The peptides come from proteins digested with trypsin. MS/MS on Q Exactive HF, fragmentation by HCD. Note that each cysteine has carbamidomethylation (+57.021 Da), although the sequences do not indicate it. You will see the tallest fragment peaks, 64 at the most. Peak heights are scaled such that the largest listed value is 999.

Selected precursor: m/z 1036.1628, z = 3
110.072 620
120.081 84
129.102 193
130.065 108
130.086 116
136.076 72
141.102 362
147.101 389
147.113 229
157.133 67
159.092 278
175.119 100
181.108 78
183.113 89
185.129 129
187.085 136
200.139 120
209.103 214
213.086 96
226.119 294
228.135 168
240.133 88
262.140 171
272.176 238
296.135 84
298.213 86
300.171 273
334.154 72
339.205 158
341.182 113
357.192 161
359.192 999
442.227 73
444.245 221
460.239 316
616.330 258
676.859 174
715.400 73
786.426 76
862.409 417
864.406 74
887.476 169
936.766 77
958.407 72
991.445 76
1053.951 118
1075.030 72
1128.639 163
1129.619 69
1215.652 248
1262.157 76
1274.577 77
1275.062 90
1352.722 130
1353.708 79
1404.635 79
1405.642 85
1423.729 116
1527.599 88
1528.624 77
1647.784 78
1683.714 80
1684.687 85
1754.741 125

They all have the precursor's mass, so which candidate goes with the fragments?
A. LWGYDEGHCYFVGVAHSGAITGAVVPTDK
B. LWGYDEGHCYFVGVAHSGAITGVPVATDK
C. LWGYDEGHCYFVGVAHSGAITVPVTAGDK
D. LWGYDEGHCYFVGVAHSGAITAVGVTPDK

The peptide is LWGYDEGHCYFVGVAHSGAITAVGVTPDK (D).

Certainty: firm
Assigned peaks:
| m/z | ion |
|---|---|
| 110.072 | imm(H) |
| 120.081 | imm(F) |
| 129.102 | y1-H2O |
| 130.086 | y1-NH3 |
| 136.076 | imm(Y) |
| 147.113 | y1 |
| 157.133 | internal AI-CO |
| 159.092 | imm(W) |
| 181.108 | internal AH-CO |
| 185.129 | internal AI |
| 209.103 | internal AH |
| 213.086 | internal PD |
| 228.135 | internal GVA |
| 262.140 | y2 |
| 272.176 | a2 |
| 296.135 | internal AHS |
| 300.171 | b2 |
| 341.182 | y3-H2O |
| 357.192 | b3 |
| 359.192 | y3 |
| 442.227 | y4-H2O |
| 444.245 | y9 2+ |
| 460.239 | y4 |
| 616.330 | y6 |
| 676.859 | y14 2+ |
| 715.400 | y7 |
| 786.426 | y8 |
| 887.476 | y9 |
| 958.407 | b8 |
| 1053.951 | b19 2+ |
| 1075.030 | y21 2+ |
| 1128.639 | y12 |
| 1215.652 | y13 |
| 1274.577 | b24 2+ |
| 1352.722 | y14 |
| 1423.729 | y15 |
| 1683.714 | b14 |
| 1754.741 | b15 |